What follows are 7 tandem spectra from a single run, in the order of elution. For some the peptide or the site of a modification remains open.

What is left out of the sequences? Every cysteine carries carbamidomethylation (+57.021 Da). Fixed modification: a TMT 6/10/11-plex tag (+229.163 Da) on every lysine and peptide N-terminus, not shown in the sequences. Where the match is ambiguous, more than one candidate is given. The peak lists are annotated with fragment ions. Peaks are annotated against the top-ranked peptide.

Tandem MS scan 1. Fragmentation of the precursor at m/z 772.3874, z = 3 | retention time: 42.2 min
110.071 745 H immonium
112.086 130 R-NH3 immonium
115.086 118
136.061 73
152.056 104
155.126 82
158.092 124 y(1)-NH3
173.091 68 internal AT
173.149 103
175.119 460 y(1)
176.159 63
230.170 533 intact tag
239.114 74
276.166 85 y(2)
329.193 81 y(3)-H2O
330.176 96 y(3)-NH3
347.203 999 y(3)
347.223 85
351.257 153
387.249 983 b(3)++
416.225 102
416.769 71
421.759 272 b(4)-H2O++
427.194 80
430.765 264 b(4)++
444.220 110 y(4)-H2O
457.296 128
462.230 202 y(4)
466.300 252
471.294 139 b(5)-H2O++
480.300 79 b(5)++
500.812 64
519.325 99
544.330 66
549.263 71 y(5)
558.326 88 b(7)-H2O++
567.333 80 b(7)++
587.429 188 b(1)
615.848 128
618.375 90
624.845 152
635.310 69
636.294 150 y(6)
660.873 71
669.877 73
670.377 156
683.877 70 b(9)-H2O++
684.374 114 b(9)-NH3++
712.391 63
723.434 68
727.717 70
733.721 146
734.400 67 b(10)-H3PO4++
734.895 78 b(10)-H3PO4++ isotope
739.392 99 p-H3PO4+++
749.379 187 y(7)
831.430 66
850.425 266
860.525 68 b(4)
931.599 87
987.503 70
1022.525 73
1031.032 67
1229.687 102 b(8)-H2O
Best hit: KADSVSSNHT[+79.9663]LSSN[+0.9840]ATR with an M+1 precursor
Estimated confidence: 90%
Calculated monoisotopic mass: 2313.1368 Da; Intensity explained: 66%; Bonds covered: 12 of 16; Protein: Neurotensin receptor type 1 (NTSR1, P30989); Organism: Homo sapiens

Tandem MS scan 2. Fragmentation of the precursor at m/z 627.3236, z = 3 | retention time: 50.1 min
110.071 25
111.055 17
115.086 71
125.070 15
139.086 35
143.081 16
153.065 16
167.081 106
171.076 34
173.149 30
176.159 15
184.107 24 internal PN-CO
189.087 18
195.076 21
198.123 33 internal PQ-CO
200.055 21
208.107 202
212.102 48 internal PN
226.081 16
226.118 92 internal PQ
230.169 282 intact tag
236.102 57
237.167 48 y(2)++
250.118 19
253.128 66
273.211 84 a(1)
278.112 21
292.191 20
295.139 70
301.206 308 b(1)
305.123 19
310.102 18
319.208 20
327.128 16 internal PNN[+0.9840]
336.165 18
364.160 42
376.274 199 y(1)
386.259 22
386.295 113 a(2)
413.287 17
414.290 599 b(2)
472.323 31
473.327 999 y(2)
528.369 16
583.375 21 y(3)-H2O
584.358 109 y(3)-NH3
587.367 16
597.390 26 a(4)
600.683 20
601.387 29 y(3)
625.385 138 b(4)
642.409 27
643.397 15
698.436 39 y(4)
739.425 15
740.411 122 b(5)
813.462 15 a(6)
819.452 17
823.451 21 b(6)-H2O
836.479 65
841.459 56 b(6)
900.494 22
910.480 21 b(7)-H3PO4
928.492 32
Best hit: ALPNN[+0.9840]TS[+79.9663]SSPQPK
Estimated confidence: 85%
Calculated monoisotopic mass: 1878.9494 Da; Error: -0.2 ppm; Intensity explained: 72%; Bonds covered: 9 of 12; Protein: Cellular tumor antigen p53 (TP53, P04637); Organism: Homo sapiens

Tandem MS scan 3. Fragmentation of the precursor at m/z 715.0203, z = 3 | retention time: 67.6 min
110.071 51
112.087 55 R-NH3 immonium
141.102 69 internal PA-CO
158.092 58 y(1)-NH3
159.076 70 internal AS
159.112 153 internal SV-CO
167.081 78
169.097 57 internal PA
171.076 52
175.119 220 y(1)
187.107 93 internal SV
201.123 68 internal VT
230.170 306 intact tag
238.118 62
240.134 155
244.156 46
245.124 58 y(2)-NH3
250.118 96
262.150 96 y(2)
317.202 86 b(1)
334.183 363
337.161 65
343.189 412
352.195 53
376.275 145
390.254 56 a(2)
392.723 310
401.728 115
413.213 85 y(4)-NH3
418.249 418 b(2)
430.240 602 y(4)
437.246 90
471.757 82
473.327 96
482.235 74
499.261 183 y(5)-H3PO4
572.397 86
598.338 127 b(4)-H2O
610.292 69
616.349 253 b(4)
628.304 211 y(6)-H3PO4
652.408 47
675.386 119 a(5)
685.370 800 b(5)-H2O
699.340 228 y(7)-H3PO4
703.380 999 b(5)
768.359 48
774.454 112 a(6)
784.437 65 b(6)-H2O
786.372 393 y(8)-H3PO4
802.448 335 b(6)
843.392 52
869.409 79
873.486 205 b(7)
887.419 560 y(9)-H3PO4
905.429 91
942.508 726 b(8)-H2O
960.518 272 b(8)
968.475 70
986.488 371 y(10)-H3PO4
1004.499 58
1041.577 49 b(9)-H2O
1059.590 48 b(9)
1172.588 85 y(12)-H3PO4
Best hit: STPTSVASVVTSAES[+79.9663]PASR
Estimated confidence: 99%
Calculated monoisotopic mass: 2142.0408 Da; Error: -0.8 ppm; Intensity explained: 75%; Bonds covered: 11 of 18; Protein: Transcriptional repressor p66-alpha (GATAD2A, Q86YP4); Organism: Homo sapiens

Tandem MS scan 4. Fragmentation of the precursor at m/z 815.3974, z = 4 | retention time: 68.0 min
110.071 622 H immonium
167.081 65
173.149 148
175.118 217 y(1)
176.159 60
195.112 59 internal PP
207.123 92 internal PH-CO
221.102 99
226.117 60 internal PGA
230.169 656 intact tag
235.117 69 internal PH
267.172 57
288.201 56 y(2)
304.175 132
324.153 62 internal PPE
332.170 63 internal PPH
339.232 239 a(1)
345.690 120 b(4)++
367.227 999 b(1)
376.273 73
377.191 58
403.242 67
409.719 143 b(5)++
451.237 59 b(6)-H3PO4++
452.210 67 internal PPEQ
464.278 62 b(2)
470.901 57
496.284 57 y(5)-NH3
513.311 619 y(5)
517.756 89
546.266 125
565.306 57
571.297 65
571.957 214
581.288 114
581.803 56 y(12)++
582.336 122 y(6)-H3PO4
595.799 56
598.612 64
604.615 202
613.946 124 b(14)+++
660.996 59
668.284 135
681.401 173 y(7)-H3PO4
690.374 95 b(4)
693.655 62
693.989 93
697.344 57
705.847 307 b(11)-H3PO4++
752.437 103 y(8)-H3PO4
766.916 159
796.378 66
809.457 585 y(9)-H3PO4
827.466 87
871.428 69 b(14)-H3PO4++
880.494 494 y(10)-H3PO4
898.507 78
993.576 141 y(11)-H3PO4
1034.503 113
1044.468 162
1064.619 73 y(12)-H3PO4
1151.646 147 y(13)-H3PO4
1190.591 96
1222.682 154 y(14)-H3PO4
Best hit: HPPEQT[+79.9663]N[+0.9840]GVHTPPHVASALAGAVS[+79.9663]PGALR
Estimated confidence: 90%
Calculated monoisotopic mass: 3257.5587 Da; Error: +0.6 ppm; Intensity explained: 70%; Bonds covered: 9 of 28; Protein: F-box only protein 42 (FBXO42, Q6P3S6); Organism: Homo sapiens

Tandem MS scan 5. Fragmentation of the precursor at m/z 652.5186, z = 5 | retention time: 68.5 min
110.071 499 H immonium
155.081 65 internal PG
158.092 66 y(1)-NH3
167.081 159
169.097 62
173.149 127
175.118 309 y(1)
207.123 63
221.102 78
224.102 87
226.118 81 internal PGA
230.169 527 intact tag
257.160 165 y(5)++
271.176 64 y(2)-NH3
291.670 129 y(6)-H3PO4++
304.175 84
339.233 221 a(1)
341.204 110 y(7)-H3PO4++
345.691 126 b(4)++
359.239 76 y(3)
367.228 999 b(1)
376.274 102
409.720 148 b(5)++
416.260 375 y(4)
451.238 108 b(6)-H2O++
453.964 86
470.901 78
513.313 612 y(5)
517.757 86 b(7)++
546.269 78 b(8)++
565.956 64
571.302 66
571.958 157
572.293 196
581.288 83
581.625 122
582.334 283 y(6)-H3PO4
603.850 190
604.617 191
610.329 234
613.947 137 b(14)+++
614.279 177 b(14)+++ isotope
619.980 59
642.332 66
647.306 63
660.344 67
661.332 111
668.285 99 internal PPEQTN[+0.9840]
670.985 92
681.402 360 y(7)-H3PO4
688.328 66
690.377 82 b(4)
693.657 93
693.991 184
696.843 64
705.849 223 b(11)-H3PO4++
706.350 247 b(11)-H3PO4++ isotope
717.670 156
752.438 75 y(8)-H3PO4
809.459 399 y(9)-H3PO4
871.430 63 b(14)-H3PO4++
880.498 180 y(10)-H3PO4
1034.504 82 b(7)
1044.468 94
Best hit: HPPEQTN[+0.9840]GVHT[+79.9663]PPHVASALAGAVS[+79.9663]PGALR
Estimated confidence: 90%
Calculated monoisotopic mass: 3257.5587 Da; Error: -0.6 ppm; Intensity explained: 68%; Bonds covered: 10 of 28; Protein: F-box only protein 42 (FBXO42, Q6P3S6); Organism: Homo sapiens

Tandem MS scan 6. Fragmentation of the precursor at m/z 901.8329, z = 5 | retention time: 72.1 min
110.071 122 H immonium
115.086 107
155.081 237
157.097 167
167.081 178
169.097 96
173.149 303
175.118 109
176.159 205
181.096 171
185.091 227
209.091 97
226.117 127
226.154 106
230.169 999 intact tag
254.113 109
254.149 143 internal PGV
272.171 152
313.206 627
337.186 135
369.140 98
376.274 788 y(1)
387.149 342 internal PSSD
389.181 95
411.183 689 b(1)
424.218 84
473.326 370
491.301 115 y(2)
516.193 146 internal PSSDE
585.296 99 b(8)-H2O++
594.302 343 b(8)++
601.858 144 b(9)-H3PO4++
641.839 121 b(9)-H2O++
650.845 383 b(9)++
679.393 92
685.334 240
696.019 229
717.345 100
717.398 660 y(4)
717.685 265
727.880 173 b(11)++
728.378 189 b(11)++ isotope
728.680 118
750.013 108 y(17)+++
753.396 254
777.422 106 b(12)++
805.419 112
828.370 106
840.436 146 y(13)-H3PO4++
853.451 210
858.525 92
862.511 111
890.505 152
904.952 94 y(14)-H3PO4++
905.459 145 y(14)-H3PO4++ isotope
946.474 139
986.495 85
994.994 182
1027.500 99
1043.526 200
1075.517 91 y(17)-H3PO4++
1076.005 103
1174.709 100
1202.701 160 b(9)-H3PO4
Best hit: T[+79.9663]PPRDLPTIPGVTSPSSDEPPM[+15.9949]EASQSHLRNS[+79.9663]PEDK with an M+1 precursor
Estimated confidence: 65%
Not ruled out: T[+79.9663]PPRDLPTIPGVTSPSSDEPPM[+15.9949]EASQS[+79.9663]HLRNSPEDK with an M+1 precursor (15%); T[+79.9663]PPRDLPTIPGVTSPSSDEPPM[+15.9949]EAS[+79.9663]QSHLRNSPEDK with an M+1 precursor (10%)
Protein: Eukaryotic translation initiation factor 4E-binding protein 1 (EIF4EBP1, Q13541); Organism: Homo sapiens

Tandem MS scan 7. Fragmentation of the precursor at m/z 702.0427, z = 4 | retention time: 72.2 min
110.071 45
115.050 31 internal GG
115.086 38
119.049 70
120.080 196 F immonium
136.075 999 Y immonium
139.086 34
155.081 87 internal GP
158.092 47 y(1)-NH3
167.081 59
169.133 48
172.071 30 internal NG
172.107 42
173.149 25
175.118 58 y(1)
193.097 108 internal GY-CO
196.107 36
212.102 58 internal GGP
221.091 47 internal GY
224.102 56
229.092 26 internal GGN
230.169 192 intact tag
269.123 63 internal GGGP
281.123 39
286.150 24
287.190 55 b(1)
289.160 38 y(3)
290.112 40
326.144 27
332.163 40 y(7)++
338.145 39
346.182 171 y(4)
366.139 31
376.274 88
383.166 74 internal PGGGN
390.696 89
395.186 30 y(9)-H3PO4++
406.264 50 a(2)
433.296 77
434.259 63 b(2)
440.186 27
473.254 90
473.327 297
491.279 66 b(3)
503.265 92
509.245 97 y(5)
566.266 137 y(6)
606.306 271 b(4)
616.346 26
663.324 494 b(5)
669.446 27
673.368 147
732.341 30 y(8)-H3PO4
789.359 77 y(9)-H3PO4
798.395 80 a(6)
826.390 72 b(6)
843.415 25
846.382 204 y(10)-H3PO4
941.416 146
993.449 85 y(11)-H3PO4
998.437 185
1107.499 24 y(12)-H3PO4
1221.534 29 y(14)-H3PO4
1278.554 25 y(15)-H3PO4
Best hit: GFGDGYNGYGGGPGGGNFGGS[+79.9663]PGYGGGR with an M+1 precursor
Estimated confidence: 98%
Calculated monoisotopic mass: 2803.1615 Da; Intensity explained: 68%; Bonds covered: 12 of 27; Protein: Heterogeneous nuclear ribonucleoproteins A2/B1 (HNRNPA2B1, P22626); Organism: Homo sapiens

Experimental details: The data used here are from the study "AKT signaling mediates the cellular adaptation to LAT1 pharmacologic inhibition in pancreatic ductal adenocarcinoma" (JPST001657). The sample under study is from Homo sapiens. Digest: trypsin. Analysis was carried out on Q Exactive.